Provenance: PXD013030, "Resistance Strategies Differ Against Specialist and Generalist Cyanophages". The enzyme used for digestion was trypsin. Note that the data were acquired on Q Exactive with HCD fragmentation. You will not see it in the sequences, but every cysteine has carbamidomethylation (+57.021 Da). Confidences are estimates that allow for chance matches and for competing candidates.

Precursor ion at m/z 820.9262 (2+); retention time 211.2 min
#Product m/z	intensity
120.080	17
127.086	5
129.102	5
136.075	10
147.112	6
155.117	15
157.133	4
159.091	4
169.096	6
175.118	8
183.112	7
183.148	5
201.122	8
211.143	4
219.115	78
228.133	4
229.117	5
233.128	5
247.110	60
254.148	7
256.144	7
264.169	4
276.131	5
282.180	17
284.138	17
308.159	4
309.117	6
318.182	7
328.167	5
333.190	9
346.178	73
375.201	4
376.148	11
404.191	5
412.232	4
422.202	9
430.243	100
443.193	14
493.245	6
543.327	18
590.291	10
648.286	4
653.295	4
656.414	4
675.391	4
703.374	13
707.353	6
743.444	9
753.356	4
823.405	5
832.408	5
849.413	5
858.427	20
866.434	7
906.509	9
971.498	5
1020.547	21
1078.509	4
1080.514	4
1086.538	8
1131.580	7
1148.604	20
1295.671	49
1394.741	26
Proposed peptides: {"M(+15.99)VVFQNYSLLPWK": "99%"}
PTMs: oxidation on M1 | Formula: C79H117N17O19S | Error: -3.3 ppm | Neutral mass: 1639.838 Da
Peak assignments: y_3 (430.243), a_2 (219.115), b_3 (346.178), b_2 (247.110), y_10 (1295.671), y_11 (1394.741), y_8 (1020.547), y_9 (1148.604), y_4 (543.327), int(PW) (284.138), Imm-F (120.080), b_3-64 (282.180), Imm-Y (136.075), y_6 (743.444), y_7 (906.509), y_2 (333.190), int(SL) (201.122), a_3 (318.182), y_9-17 (1131.580), b_2-64 (183.112), int(PW-28) (256.144), y_1 (147.112), b_4 (493.245), y_1-18 (129.102), b_3-18 (328.167), int(LP-28) (183.148), int(FQ) (276.131), int(LP) (211.143), Imm-W (159.091), y_5 (656.414), y_3-18 (412.232), int(VFQ) (375.201), b_9-18 (1080.514)